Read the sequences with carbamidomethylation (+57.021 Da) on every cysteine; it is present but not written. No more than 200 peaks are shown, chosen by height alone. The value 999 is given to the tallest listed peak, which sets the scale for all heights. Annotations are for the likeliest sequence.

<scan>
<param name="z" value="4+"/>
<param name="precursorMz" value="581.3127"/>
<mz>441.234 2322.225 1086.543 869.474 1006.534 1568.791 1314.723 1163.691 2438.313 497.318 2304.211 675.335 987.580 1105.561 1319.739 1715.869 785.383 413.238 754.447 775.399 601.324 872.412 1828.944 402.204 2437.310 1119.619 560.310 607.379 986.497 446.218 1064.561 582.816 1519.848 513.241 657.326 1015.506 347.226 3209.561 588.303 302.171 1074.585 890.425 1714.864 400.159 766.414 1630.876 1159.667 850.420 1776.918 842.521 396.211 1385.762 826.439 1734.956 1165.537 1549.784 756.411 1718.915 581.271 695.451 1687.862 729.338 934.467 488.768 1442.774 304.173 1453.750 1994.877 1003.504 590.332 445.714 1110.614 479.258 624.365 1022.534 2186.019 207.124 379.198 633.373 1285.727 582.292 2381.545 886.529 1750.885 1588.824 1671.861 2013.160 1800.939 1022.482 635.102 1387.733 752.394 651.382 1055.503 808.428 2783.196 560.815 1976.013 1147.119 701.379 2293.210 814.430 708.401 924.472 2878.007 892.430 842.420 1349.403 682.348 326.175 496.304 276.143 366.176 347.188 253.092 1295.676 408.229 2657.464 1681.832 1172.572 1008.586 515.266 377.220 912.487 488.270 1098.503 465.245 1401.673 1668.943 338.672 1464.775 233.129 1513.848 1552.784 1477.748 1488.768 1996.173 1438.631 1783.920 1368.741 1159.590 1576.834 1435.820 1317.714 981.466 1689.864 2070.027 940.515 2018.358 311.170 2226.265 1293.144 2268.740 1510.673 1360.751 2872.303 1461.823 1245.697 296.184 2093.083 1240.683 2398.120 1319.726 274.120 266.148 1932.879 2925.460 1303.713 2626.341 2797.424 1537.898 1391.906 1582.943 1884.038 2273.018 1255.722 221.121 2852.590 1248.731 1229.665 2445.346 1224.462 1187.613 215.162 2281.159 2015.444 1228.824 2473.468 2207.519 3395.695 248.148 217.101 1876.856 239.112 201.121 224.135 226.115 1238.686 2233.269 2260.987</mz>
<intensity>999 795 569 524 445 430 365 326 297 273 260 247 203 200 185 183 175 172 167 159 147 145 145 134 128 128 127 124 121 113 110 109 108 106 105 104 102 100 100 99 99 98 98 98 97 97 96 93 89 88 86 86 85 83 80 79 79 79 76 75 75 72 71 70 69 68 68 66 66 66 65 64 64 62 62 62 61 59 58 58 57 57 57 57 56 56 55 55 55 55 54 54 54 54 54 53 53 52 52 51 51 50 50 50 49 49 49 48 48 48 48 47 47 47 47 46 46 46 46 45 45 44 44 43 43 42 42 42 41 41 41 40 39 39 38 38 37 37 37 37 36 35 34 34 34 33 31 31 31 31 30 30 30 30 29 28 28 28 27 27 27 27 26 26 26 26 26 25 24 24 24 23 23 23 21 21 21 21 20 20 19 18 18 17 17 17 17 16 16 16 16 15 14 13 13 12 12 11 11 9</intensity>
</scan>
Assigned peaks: 201.121 [internal-SL], 221.121 [b3++], 253.092 [internal-HD], 302.171 [internal-SLT], 304.173 [b2], 347.226 [y3], 366.176 [internal-IHD], 400.159 [internal-HDF], 402.204 [b6++], 408.229 [internal-FLF], 413.238 [a3], 441.234 [b3], 445.714 [b7++], 465.245 [internal-VIHD], 513.241 [internal-IHDF], 560.310 [y9++], 560.815 [y9++ iso1], 588.303 [b4], 607.379 [y5], 657.326 [b5-H2O], 675.335 [b5], 708.401 [y12-NH3++], 754.447 [y6], 785.383 [b6-H2O], 869.474 [y7], 872.412 [b7-H2O], 890.425 [b7], 1003.504 [b8], 1006.534 [y8], 1086.543 [b9-H2O], 1119.619 [y9], 1319.739 [y11], 1453.750 [b12], 1519.848 [y13], 1568.791 [b13], 1630.876 [y14-NH3], 1687.862 [a14], 1715.869 [b14], 1734.956 [y15], 1800.939 [a15], 1828.944 [b15], 1976.013 [b16], 2322.225 [p]
Proposed sequence: RFHFSQSLTVIHDFLFSLK
Estimated confidence: 99%
Mods: none
Calculated monoisotopic mass: 2321.2321 Da
Share of listed intensity explained: 45%
Bond coverage: 14 of 18
Protein: FAS-associated factor 2 (Faf2, Q3TDN2)
Residues: 377-395
Precursor neutral mass: 2321.222 Da
Stretches of unproven order: R1-F2, T9-V10, S17-K19

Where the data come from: The sample under study is from Mus musculus. The sample: treatment: proximity-dependent biotinylation of Lima1 interactors; extract: anti-biotin antibody enrichment of biotinylated peptides. Proteins were proteolysed with trypsin. The instrument was timsTOF Pro. Fragment m/z values are singly charged equivalents where a charge could be assigned, and as recorded otherwise.